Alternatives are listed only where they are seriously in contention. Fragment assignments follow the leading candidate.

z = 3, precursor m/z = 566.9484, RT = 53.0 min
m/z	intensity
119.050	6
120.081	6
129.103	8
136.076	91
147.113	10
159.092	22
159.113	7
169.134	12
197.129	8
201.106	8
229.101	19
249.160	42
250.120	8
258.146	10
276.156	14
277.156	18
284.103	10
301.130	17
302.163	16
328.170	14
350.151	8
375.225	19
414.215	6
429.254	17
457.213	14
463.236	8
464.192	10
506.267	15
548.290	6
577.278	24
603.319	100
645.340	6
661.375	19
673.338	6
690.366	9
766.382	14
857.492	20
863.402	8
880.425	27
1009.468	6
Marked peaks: 147.113 y1; 276.156 y2; 375.225 y3; 506.267 y4; 603.319 y5; 302.163 y5^2; 766.382 y6; 880.425 y7; 1009.468 y8; 277.156 b2; 463.236 b3; 577.278 b4; 690.366 b5; 129.103 y1-H2O; 258.146 y2-H2O; 863.402 y7-NH3; 673.338 b5-NH3; 249.160 a2; 201.106 PM-CO internal; 229.101 PM internal; 301.130 WN internal; 328.170 PMV internal; 350.151 YW internal; 414.215 WNL internal; 457.213 PMVE internal; 464.192 YWN internal; 136.076 Imm-Y; 159.092 Imm-W
Suggested sequence: IYWNLENYPMVEK [confident]
Mods: none | Formula: C80H115N17O22S | Calculated mass: 1697.8123 Da | Precursor mass error: +6.5 ppm | Bonds covered: 11 of 12 | Precursor neutral mass: 1697.823 Da | Order taken from the database: I1-Y2

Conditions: Source organism: Homo sapiens. Protease: trypsin. Ions fragmented via HCD.